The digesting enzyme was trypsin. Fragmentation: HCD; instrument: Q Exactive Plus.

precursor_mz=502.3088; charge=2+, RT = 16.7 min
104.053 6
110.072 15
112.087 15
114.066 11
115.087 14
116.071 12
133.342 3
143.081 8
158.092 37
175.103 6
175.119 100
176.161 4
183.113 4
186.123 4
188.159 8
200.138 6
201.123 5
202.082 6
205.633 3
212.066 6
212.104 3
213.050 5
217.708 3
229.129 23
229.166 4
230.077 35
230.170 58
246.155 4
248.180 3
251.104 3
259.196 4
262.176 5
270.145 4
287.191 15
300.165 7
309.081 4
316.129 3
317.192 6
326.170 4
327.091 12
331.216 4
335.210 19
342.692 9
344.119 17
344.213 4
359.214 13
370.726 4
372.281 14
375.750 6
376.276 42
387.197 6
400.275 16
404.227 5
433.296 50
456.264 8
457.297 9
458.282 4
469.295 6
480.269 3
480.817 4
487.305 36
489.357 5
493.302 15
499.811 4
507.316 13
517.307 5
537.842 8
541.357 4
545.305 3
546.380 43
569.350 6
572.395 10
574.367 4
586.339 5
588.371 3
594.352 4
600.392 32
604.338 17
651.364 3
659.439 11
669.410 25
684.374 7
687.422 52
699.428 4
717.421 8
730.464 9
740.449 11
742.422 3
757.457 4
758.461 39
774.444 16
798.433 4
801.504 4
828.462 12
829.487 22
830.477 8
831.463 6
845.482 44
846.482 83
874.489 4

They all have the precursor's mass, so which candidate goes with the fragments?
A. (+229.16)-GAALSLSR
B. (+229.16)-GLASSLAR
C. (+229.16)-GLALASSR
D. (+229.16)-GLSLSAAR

D ((+229.16)-GLSLSAAR).

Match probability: 0.99
Marked peaks: y1 (175.119), tag ion (230.170), b5 (687.422), b6 (758.461), y1-17 (158.092), b3 (487.305), b4 (600.392), b5-18 (669.410), y2-17 (229.129), b7 (829.487), y6 (604.338), b2 (400.275), b1 (287.191), imm. R-17 (112.087), precursor-18^2 (493.302), internal AA-28 (115.087), a2 (372.281), y7^2 (359.214), b6-18 (740.449), a4 (572.395), a6 (730.464), y7 (717.421), internal AA (143.081), y3-17 (300.165), b3-18 (469.295), y3 (317.192), y4-17 (387.197), y5 (517.307), internal LS (201.123), y4 (404.227), a7 (801.504), y2 (246.155), a1 (259.196), internal LS-18 (183.113)